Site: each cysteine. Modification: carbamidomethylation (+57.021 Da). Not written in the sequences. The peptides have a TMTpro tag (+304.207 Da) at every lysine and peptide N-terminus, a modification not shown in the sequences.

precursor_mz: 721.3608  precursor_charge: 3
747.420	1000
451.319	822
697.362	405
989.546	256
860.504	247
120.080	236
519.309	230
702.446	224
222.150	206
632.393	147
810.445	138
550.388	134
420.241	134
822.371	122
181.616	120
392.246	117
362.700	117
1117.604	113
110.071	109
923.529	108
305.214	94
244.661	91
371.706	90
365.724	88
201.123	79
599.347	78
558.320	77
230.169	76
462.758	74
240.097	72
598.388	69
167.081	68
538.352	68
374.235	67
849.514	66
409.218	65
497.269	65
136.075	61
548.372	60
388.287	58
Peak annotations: 451.319 y1 +K | 550.388 y2 +V | 420.241 b1 +D | 519.309 b2 +V | 632.393 b3 +L | 747.420 b4 +D | 860.504 b5 +I | 989.546 b6 +E | 1117.604 b7 +Q | 392.246 a1 | 120.080 immonium F | 305.214 whole tag
Candidates, best first:
- DVLDIEQFS(+79.97)T(+79.97)VK - firm, 99%
Molecular formula: C78[13C]14H152N16[15N]4O34P2 | Error: -0.0 ppm | Intensity explained: 55% | Cleavages seen: 9 of 11 | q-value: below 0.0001 | Order not shown by the fragments: F8-T10

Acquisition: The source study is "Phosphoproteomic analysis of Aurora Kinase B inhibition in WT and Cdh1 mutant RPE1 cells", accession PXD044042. Taxonomy: Homo sapiens. The sample: strain: RPE1; material: cells; tmt mix: wild type and Cdh1 mutant, barasertib and untreated. The digestion used trypsin. MS/MS on Orbitrap Eclipse, fragmentation by HCD.